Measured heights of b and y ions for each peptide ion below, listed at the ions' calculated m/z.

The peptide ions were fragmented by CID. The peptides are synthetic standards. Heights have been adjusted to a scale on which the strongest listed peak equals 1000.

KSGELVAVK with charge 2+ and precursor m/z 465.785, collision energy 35
147.113 (int. 104) y1
201.603 (int. 20) b4²⁺
216.134 (int. 37) b2
246.181 (int. 68) y2
258.145 (int. 15) b5²⁺
265.189 (int. 5) y5²⁺
273.156 (int. 8) b3
317.218 (int. 92) y3
343.198 (int. 27) b7²⁺
358.221 (int. 18) y7²⁺
392.732 (int. 29) b8²⁺
402.198 (int. 57) b4
416.287 (int. 63) y4
515.282 (int. 30) b5
529.371 (int. 92) y5
614.351 (int. 118) b6
658.413 (int. 32) y6
685.388 (int. 201) b7
715.435 (int. 217) y7
784.456 (int. 387) b8
802.467 (int. 1000) y8

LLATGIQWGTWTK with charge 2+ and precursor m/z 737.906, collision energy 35
227.175 (int. 98) b2
248.160 (int. 63) y2
298.213 (int. 96) b3
389.698 (int. 5) y6²⁺
399.260 (int. 94) b4
434.240 (int. 162) y3
453.727 (int. 22) y7²⁺
456.282 (int. 112) b5
510.269 (int. 13) y8²⁺
535.287 (int. 236) y4
538.780 (int. 20) y9²⁺
569.366 (int. 230) b6
592.309 (int. 555) y5
624.822 (int. 842) y11²⁺
681.364 (int. 111) y12²⁺
697.424 (int. 212) b7
778.388 (int. 759) y6
883.504 (int. 221) b8
906.447 (int. 1000) y7
940.525 (int. 151) b9
1019.531 (int. 322) y8
1041.573 (int. 115) b10
1076.552 (int. 687) y9
1177.600 (int. 611) y10
1227.652 (int. 111) b11
1248.637 (int. 580) y11
1328.700 (int. 99) b12
1361.721 (int. 10) y12

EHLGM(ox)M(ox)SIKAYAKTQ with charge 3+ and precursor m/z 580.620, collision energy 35
188.613 (int. 1) y3²⁺
224.132 (int. 1) y4²⁺
248.124 (int. 56) y2
267.109 (int. 86) b2
305.663 (int. 4) y5²⁺
341.182 (int. 10) y6²⁺
366.146 (int. 1) b6²⁺
376.219 (int. 18) y3
380.193 (int. 74) b3
405.229 (int. 93) y7²⁺
409.662 (int. 4) b7²⁺
437.214 (int. 3) b4
447.256 (int. 55) y4
461.771 (int. 17) y8²⁺
466.204 (int. 4) b8²⁺
505.287 (int. 27) y9²⁺
530.252 (int. 2) b9²⁺
578.805 (int. 1) y10²⁺
584.250 (int. 1) b5
610.320 (int. 83) y5
647.302 (int. 18) b11²⁺
652.323 (int. 59) y11²⁺
680.834 (int. 537) y12²⁺
681.357 (int. 591) y6
682.820 (int. 71) b12²⁺
731.285 (int. 7) b6
737.376 (int. 1000) y13²⁺
746.868 (int. 61) b13²⁺
797.392 (int. 33) b14²⁺
805.905 (int. 4) y14²⁺
809.452 (int. 44) y7
818.317 (int. 4) b7
922.536 (int. 4) y8
931.401 (int. 16) b8
1009.568 (int. 1) y9
1059.496 (int. 2) b9
1130.533 (int. 1) b10
1156.603 (int. 1) y10
1293.597 (int. 1) b11
1364.634 (int. 1) b12

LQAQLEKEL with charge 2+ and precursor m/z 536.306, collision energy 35
242.150 (int. 397) b2
261.145 (int. 45) y2
313.187 (int. 121) b3
316.187 (int. 1) y5²⁺
380.216 (int. 6) y6²⁺
389.239 (int. 257) y3
406.237 (int. 33) b7²⁺
415.735 (int. 25) y7²⁺
441.246 (int. 94) b4
470.759 (int. 1000) b8²⁺
479.764 (int. 79) y8²⁺
518.282 (int. 385) y4
554.330 (int. 102) b5
631.366 (int. 185) y5
683.372 (int. 229) b6
759.425 (int. 134) y6
811.467 (int. 203) b7
830.462 (int. 882) y7
940.510 (int. 258) b8
958.520 (int. 34) y8

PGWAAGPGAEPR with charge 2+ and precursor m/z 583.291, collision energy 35
175.119 (int. 21) y1
272.172 (int. 403) y2
341.161 (int. 216) b3
342.177 (int. 40) y7²⁺
377.696 (int. 3) y8²⁺
401.214 (int. 70) y3
412.198 (int. 318) b4
413.214 (int. 59) y9²⁺
472.251 (int. 33) y4
483.235 (int. 439) b5
506.254 (int. 147) y10²⁺
529.273 (int. 20) y5
534.765 (int. 13) y11²⁺
540.257 (int. 276) b6
626.326 (int. 556) y6
637.309 (int. 13) b7
683.347 (int. 1000) y7
694.331 (int. 11) b8
754.384 (int. 682) y8
765.368 (int. 64) b9
825.421 (int. 364) y9
894.410 (int. 407) b10
991.463 (int. 6) b11
1011.501 (int. 68) y10
1068.522 (int. 57) y11

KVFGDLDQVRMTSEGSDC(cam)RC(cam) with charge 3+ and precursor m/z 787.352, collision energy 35
228.171 (int. 6) b2
248.094 (int. 1) y3²⁺
274.147 (int. 2) b5²⁺
335.150 (int. 15) y2
349.123 (int. 2) y5²⁺
375.239 (int. 9) b3
377.634 (int. 3) y6²⁺
388.203 (int. 2) b7²⁺
432.261 (int. 7) b4
442.155 (int. 2) y7²⁺
452.232 (int. 2) b8²⁺
485.671 (int. 5) y8²⁺
495.180 (int. 227) y3
536.195 (int. 7) y9²⁺
547.287 (int. 26) b5
579.817 (int. 13) b10²⁺
610.207 (int. 10) y4
645.337 (int. 13) b11²⁺
660.372 (int. 15) b6
679.766 (int. 26) y11²⁺
695.861 (int. 15) b12²⁺
729.300 (int. 32) y12²⁺
739.377 (int. 14) b13²⁺
754.261 (int. 52) y6
775.398 (int. 68) b7
793.329 (int. 83) y13²⁺
803.898 (int. 12) b14²⁺
832.409 (int. 12) b15²⁺
850.843 (int. 65) y14²⁺
875.925 (int. 4) b16²⁺
883.303 (int. 13) y7
903.457 (int. 9) b8
907.385 (int. 218) y15²⁺
933.439 (int. 266) b17²⁺
964.898 (int. 33) y16²⁺
970.335 (int. 28) y8
993.409 (int. 218) y17²⁺
1002.525 (int. 12) b9
1013.454 (int. 7) b18²⁺
1066.943 (int. 1000) y18²⁺
1071.383 (int. 44) y9
1091.504 (int. 34) b19²⁺
1116.478 (int. 465) y19²⁺
1158.627 (int. 3) b10
1202.423 (int. 13) y10
1289.667 (int. 1) b11
1358.525 (int. 2) y11
1390.715 (int. 1) b12
1457.593 (int. 1) y12
1477.747 (int. 1) b13
1585.652 (int. 1) y13
1606.789 (int. 1) b14

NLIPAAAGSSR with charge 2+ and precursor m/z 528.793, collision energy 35
175.119 (int. 1) y1
228.134 (int. 70) b2
262.151 (int. 2) y2
310.162 (int. 1) y7²⁺
341.218 (int. 522) b3
349.183 (int. 3) y3
358.688 (int. 18) y8²⁺
406.204 (int. 14) y4
415.230 (int. 43) y9²⁺
438.271 (int. 1) b4
471.772 (int. 1) y10²⁺
477.242 (int. 12) y5
509.308 (int. 3) b5
548.279 (int. 5) y6
580.345 (int. 6) b6
619.316 (int. 3) y7
651.382 (int. 10) b7
708.404 (int. 2) b8
716.369 (int. 1000) y8
795.436 (int. 3) b9
829.453 (int. 85) y9
882.468 (int. 1) b10
942.537 (int. 1) y10

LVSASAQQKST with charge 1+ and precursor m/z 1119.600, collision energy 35
335.193 (int. 14) y3
371.229 (int. 9) b4
458.261 (int. 17) b5
463.251 (int. 30) y4
529.298 (int. 61) b6
591.310 (int. 46) y5
657.357 (int. 172) b7
662.347 (int. 78) y6
749.379 (int. 173) y7
785.415 (int. 408) b8
820.416 (int. 99) y8
907.448 (int. 406) y9
913.510 (int. 328) b9
1000.542 (int. 1000) b10
1006.516 (int. 16) y10

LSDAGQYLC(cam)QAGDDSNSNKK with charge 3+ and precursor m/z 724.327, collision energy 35
238.645 (int. 1) y4²⁺
275.208 (int. 3) y2
316.150 (int. 31) b3
339.182 (int. 9) y6²⁺
387.187 (int. 33) b4
389.251 (int. 3) y3
396.696 (int. 14) y7²⁺
444.209 (int. 12) b5
454.209 (int. 3) y8²⁺
476.283 (int. 4) y4
482.720 (int. 17) y9²⁺
518.239 (int. 17) y10²⁺
572.267 (int. 24) b6
582.268 (int. 14) y11²⁺
590.326 (int. 7) y5
662.283 (int. 60) y12²⁺
677.358 (int. 24) y6
718.825 (int. 2) y13²⁺
735.331 (int. 9) b7
792.385 (int. 34) y7
800.357 (int. 382) y14²⁺
848.415 (int. 11) b8
864.386 (int. 126) y15²⁺
892.897 (int. 800) y16²⁺
907.412 (int. 6) y8
928.416 (int. 341) y17²⁺
964.433 (int. 25) y9
985.929 (int. 1000) y18²⁺
1008.445 (int. 5) b9
1012.934 (int. 5) b19²⁺
1029.445 (int. 415) y19²⁺
1035.470 (int. 40) y10
1136.504 (int. 3) b10
1163.529 (int. 6) y11
1207.541 (int. 2) b11
1264.563 (int. 1) b12
1323.559 (int. 4) y12
1379.590 (int. 2) b13
1436.643 (int. 1) y13
1494.617 (int. 3) b14
1581.649 (int. 1) b15
1599.707 (int. 1) y14
1784.787 (int. 1) y16